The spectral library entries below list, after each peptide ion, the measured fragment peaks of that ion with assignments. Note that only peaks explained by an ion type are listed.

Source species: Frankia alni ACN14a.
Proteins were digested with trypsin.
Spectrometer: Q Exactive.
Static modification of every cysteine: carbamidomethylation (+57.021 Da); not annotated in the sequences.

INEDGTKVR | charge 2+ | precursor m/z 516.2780
84.082 17 Imm-K-NH3
86.097 100 Imm-L/I
87.056 2 Imm-N
101.108 1 Imm-K
102.055 3 Imm-E
175.119 16 y(1)
200.140 7 a(2)
211.108 11 b(2)-NH3
216.098 6 int(NE-CO)
226.082 2 int(NE-H2O)
228.135 26 b(2)
244.093 10 int(NE)
274.187 7 y(2)
280.679 4 y(5)^2
329.185 1 a(3)
338.193 5 y(6)^2
340.150 3 b(3)-NH3
357.177 4 b(3)
359.119 3 int(NED)
393.710 10 y(7)-H2O^2
402.284 5 y(3)
402.714 9 y(7)^2
450.729 1 y(8)-H2O^2
451.224 10 y(8)-NH3^2
459.736 38 y(8)^2
472.203 1 b(4)
503.329 3 y(4)
507.273 4 prec-H2O^2
507.767 15 prec-NH3^2
560.353 32 y(5)
657.370 1 y(6)-H2O
658.352 1 y(6)-NH3
675.379 30 y(6)
786.412 5 y(7)-H2O
787.403 3 y(7)-NH3
804.422 43 y(7)
901.443 7 y(8)-NH3
918.465 23 y(8)
Est. probability: 0.99